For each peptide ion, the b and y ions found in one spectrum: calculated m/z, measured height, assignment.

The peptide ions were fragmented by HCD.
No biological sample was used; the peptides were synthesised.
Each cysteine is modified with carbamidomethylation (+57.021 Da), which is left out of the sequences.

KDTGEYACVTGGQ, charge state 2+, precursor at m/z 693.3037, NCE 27
147.076: 100% y1
204.098: 43% y2
244.129: 11% b2
261.119: 50% y3
362.167: 63% y4
461.235: 16% y5
531.241: 19% b5
563.248: 14% b10²⁺
621.266: 21% y6
694.304: 16% b6
765.341: 36% b7
925.372: 21% b8
1024.440: 52% b9
1125.488: 36% b10
1182.510: 17% b11
1239.531: 24% b12

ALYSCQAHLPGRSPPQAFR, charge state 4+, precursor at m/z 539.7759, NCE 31
175.119: 5% y1
185.128: 19% b2
322.187: 1% y2
348.192: 1% b3
358.198: 2% y6²⁺
393.224: 1% y3
409.232: 1% y11³⁺
508.275: 6% y9²⁺
521.283: 3% y4
556.802: 44% y10²⁺
574.627: 20% y15³⁺
603.637: 60% y16³⁺
613.344: 16% y11²⁺
618.336: 2% y5
657.992: 100% y17³⁺
661.328: 2% b18³⁺
681.873: 21% y12²⁺
695.686: 5% y18³⁺
715.389: 5% y6
717.392: 18% y13²⁺
781.421: 15% y14²⁺
802.421: 2% y7
818.407: 2% b15²⁺
861.436: 10% y15²⁺
904.952: 9% y16²⁺

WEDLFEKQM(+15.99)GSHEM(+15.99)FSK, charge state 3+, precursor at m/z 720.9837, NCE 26
147.113: 22% y1
234.145: 8% y2
316.129: 24% b2
381.213: 6% y3
397.679: 6% y6²⁺
431.156: 19% b3
543.223: 5% y9²⁺
657.291: 8% y5
671.300: 13% y11²⁺
691.309: 7% b5
735.821: 20% y12²⁺
809.355: 44% y13²⁺
865.897: 14% y14²⁺
923.411: 100% y15²⁺
938.404: 14% y8
987.932: 44% y16²⁺

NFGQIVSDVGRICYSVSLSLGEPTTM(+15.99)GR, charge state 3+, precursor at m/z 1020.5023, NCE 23
175.119: 9% y1
232.140: 5% y2
262.119: 11% b2
447.199: 11% b4
560.283: 15% b5
659.351: 11% b6
678.324: 52% y6
723.862: 6% b13²⁺
805.393: 5% b14²⁺
807.367: 23% y7
864.388: 100% y8
960.479: 7% b9
977.472: 22% y9
1017.500: 6% b10
1022.004: 97% y18²⁺
1064.504: 34% y10
1098.560: 9% b20²⁺
1173.601: 11% b11
1177.588: 10% y11
1191.592: 6% b22²⁺
1201.078: 9% y22²⁺
1250.612: 9% y23²⁺
1264.620: 13% y12
1286.685: 9% b12
1307.154: 8% y24²⁺
1414.683: 5% b26²⁺
1446.716: 6% b13

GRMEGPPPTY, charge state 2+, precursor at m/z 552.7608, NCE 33
182.081: 24% y1
214.130: 5% b2
266.121: 4% b5²⁺
283.129: 4% y2
314.647: 71% b6²⁺
345.170: 3% b3
363.174: 83% b7²⁺
380.182: 11% y3
411.700: 7% b8²⁺
462.224: 7% b9²⁺
474.213: 17% b4
477.234: 27% y4
531.234: 100% b5
574.287: 3% y5
628.287: 67% b6
631.309: 1% y6
725.340: 21% b7
923.440: 17% b9

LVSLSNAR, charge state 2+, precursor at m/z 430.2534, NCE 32
175.119: 3% y1
213.160: 13% b2
246.156: 1% y2
300.192: 2% b3
360.199: 2% y3
447.231: 13% y4
560.315: 8% y5
647.347: 100% y6
746.416: 9% y7

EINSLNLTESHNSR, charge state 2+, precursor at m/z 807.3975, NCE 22
175.119: 3% y1
243.134: 7% b2
262.151: 7% y2
357.177: 9% b3
376.194: 14% y3
444.209: 20% b4
513.253: 14% y4
557.293: 11% b5
585.797: 5% y10²⁺
600.285: 36% y5
629.313: 15% y11²⁺
671.336: 12% b6
686.334: 100% y12²⁺
729.327: 27% y6
742.876: 12% y13²⁺
784.420: 18% b7
830.375: 69% y7
885.468: 6% b8
943.459: 35% y8
1014.510: 7% b9
1057.502: 94% y9
1170.586: 21% y10
1238.601: 7% b11
1257.618: 17% y11
1352.644: 4% b12
1371.661: 13% y12
1439.676: 3% b13

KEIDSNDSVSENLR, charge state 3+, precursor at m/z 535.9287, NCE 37
175.119: 12% y1
258.145: 3% b2
288.203: 4% y2
309.664: 1% y5²⁺
344.169: 1% b6²⁺
371.229: 9% b3
401.682: 2% b7²⁺
402.246: 17% y3
445.199: 1% b8²⁺
486.256: 9% b4
531.289: 15% y4
538.249: 1% b10²⁺
573.288: 4% b5
618.321: 100% y5
687.331: 6% b6
717.389: 19% y6
739.342: 1% y13²⁺
802.358: 12% b7
804.421: 7% y7
889.390: 7% b8
919.448: 2% y8
988.458: 1% b9

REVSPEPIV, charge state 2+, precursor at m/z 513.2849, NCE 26
118.086: 5% y1
231.170: 2% y2
285.156: 2% b5²⁺
328.223: 19% y3
349.677: 7% b6²⁺
385.219: 2% b3
398.203: 26% b7²⁺
454.745: 3% b8²⁺
472.251: 5% b4
698.347: 100% b6
795.400: 2% b7
908.484: 11% b8

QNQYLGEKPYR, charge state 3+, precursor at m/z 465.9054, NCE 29
175.119: 15% y1
218.121: 7% y3²⁺
243.109: 14% b2
282.169: 10% y4²⁺
338.182: 5% y2
346.690: 4% y5²⁺
371.167: 3% b3
375.201: 100% y6²⁺
431.743: 98% y7²⁺
435.235: 78% y3
481.241: 4% b8²⁺
513.274: 70% y8²⁺
563.330: 14% y4
577.304: 26% y9²⁺
634.325: 20% y10²⁺
692.373: 4% y5
749.394: 20% y6
862.478: 5% y7

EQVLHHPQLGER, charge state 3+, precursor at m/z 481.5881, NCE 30
175.119: 10% y1
258.108: 18% b2
350.193: 69% y6²⁺
357.177: 3% b3
361.183: 12% y3
418.722: 35% y7²⁺
421.219: 1% b7²⁺
474.267: 30% y4
485.249: 1% b8²⁺
487.252: 51% y8²⁺
543.794: 37% y9²⁺
593.328: 49% y10²⁺
602.326: 16% y5
607.320: 3% b5
634.823: 1% b11²⁺
657.357: 2% y11²⁺
699.378: 100% y6
744.379: 4% b6
836.437: 30% y7
973.496: 3% y8